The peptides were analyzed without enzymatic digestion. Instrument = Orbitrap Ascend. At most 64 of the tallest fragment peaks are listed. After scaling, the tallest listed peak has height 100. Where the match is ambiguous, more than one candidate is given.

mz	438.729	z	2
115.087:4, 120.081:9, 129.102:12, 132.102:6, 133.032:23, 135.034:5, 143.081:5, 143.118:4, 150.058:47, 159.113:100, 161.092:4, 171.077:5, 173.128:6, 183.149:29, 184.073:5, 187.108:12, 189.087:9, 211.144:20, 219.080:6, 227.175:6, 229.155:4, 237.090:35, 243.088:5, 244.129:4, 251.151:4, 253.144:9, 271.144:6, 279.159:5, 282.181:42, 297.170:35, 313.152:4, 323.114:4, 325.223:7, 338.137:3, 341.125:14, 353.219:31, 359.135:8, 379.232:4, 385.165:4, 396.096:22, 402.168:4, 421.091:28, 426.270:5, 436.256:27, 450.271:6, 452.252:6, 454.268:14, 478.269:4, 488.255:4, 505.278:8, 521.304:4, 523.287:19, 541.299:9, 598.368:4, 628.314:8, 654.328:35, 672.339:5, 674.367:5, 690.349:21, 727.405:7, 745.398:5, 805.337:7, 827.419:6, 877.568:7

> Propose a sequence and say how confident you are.
1. SVPLAATSM (fairly confident)

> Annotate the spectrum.
| m/z | ion |
|---|---|
| 159.11 | a2 |
| 150.06 | y1 |
| 282.18 | int(PLA) |
| 237.09 | y2 |
| 353.22 | int(PLAA) |
| 690.35 | y7 |
| 454.27 | int(PLAAT) |
| 187.11 | b2 |
| 541.30 | int(PLAATS) |
| 727.41 | b8 |
| 450.27 | b5-H2O |
| 219.08 | y2-H2O |
| 672.34 | y7-H2O |
| 379.23 | b4-H2O |
| 521.30 | b6-H2O |
| 244.13 | int(AAT) |
| 338.14 | y3 |

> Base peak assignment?
The signal at m/z 159.113 corresponds to a2, namely the first 2 residues (SV), charge 1+, minus CO.

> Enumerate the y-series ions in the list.
y1, y2, y3 and y7.

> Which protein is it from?
OCIA domain-containing protein 1 (OCIAD1, Q9NX40), residues 47 to 55.